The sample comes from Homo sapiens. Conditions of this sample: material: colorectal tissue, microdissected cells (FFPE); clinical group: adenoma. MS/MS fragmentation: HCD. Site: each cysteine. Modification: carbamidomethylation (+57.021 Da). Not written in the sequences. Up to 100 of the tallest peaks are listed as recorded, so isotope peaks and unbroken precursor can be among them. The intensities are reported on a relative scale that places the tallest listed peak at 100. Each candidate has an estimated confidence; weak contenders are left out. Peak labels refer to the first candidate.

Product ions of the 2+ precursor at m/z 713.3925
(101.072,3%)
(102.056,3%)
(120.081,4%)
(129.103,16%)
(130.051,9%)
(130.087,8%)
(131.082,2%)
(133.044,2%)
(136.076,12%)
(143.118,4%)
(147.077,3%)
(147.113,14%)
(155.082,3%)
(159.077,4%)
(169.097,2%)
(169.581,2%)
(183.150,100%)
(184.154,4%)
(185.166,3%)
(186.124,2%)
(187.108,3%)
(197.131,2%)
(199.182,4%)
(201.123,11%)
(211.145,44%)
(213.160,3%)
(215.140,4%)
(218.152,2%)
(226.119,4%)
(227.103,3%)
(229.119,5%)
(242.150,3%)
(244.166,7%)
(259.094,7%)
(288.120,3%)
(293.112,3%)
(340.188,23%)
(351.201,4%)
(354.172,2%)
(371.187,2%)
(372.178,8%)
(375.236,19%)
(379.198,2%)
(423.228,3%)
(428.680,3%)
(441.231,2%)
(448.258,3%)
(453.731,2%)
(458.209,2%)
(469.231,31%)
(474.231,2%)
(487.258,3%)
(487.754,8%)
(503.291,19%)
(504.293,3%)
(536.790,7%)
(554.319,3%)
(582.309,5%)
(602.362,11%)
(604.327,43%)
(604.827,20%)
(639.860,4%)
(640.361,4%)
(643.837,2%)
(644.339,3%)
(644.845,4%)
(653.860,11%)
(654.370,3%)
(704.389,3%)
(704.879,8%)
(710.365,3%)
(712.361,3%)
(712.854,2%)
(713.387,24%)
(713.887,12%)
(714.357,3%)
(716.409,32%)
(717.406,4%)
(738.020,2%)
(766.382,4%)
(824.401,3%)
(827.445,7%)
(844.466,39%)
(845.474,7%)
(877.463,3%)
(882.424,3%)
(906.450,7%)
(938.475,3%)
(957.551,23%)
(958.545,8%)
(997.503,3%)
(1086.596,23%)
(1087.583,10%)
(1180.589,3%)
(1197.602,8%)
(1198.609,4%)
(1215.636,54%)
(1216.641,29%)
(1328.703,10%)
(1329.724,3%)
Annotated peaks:
imm. Q	101.072
y_1-18	102.056
a_2	183.150
a_2 M+1	184.154
y_2-18	201.123
b_2	211.145
LQ internal	242.150
EE internal	259.094
b_3	340.188
IEE internal	372.178
y_3	375.236
b_4	469.231
y_4	503.291
y_4 M+1	504.293
a_5	554.319
b_5	582.309
y_5	602.362
b_10(2+)	604.327
b_10(2+) M+1	604.827
b_11(2+)	653.860
precursor-18(2+)	704.389
precursor-17(2+)	704.879
b_6	710.365
precursor(2+)	713.387
precursor(2+) M+1	713.887
y_6	716.409
y_6 M+1	717.406
y_7-17	827.445
y_7	844.466
y_7 M+1	845.474
b_8-17	906.450
y_8	957.551
y_9	1086.596
y_10	1215.636
y_10 M+1	1216.641
y_11	1328.703
Putative peptide: PIEELQNVQRVT
Estimated confidence: 99%
Other candidates: -
PTMs: none | Formula: C61H104N18O21 | Precursor mass error: +5.7 ppm | Intensity explained: 71% | Protein's organism: Homo sapiens | Neutral mass: 1424.770 Da | Residues whose order the peaks leave open: none